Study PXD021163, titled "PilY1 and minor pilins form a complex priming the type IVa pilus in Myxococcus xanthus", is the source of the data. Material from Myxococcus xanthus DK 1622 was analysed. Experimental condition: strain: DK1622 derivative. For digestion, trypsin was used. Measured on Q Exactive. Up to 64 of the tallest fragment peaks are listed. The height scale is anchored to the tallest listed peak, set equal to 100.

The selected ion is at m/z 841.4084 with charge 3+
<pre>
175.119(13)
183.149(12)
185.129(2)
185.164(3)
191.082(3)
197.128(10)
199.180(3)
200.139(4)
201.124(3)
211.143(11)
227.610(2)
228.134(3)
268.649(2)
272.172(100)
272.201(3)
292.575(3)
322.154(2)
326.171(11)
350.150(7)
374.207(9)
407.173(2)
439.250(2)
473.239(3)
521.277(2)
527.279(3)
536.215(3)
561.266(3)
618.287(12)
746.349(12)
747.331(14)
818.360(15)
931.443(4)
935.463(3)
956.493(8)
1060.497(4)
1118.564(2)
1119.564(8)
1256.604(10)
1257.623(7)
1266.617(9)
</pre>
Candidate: YWGEPIPIYFPVELAEGSSDPR (90%)
Modified residues: none; Elemental formula: C119H168N26O35; Precursor error: -5.2 ppm; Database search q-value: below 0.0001; Protein: Leucine--tRNA ligase (leuS, Q1D544); Location: 432-453; Species: Myxococcus xanthus; Measured neutral mass: 2521.203 Da; Stretches of unproven order: Y1-W2, P5-I6, P7-I8, P11-V12, S18-D20
Peak assignments:
<pre>
175.119(13) [y1]
183.149(12) [int PI-CO]
185.129(2) [int LA]
185.164(3) [none]
191.082(3) [none]
197.128(10) [int PV]
199.180(3) [none]
200.139(4) [none]
201.124(3) [none]
211.143(11) [int PI]
227.610(2) [none]
228.134(3) [none]
268.649(2) [none]
272.172(100) [y2]
272.201(3) [none]
292.575(3) [none]
322.154(2) [a2]
326.171(11) [int PVE]
350.150(7) [b2]
374.207(9) [int PIY]
407.173(2) [b3]
439.250(2) [none]
473.239(3) [int FPVE]
521.277(2) [int PIYF]
527.279(3) [none]
536.215(3) [b4]
561.266(3) [y5]
618.287(12) [y6]
746.349(12) [b6]
747.331(14) [y7]
818.360(15) [y8]
931.443(4) [y9]
935.463(3) [none]
956.493(8) [b8]
1060.497(4) [y10]
1118.564(2) [none]
1119.564(8) [b9]
1256.604(10) [y12]
1257.623(7) [none]
1266.617(9) [b10]
</pre>